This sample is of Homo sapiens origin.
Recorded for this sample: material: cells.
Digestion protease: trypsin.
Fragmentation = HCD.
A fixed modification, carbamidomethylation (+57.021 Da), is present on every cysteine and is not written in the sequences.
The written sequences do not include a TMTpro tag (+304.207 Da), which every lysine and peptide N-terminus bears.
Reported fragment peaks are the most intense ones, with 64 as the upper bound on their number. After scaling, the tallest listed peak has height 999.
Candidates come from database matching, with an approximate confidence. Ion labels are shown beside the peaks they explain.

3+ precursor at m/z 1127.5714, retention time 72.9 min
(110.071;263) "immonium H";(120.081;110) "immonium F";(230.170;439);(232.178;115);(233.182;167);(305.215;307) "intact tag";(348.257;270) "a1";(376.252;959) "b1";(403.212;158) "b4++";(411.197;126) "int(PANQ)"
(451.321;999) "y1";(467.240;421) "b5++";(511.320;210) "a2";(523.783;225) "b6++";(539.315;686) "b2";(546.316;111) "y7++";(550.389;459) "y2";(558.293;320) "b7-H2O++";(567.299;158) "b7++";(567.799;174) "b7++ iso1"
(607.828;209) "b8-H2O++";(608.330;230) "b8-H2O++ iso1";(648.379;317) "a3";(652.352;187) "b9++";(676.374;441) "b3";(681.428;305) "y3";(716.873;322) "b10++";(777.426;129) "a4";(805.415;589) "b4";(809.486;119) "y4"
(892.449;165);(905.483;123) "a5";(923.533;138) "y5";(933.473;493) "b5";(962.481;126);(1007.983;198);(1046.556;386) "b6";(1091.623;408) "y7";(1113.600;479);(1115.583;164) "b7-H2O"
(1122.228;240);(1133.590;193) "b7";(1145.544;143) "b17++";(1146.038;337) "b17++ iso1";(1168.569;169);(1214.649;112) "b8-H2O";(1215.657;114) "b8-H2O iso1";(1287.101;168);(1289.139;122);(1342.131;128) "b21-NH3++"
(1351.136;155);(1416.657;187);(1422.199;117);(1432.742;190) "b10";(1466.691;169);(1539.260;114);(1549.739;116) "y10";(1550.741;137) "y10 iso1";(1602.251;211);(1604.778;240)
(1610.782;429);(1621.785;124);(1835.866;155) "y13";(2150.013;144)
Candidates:
* AYHEQLSVAEITNACFEPANQMVK with a sodium ion in place of a proton (+21.982 Da) (unlocalised) (0.90)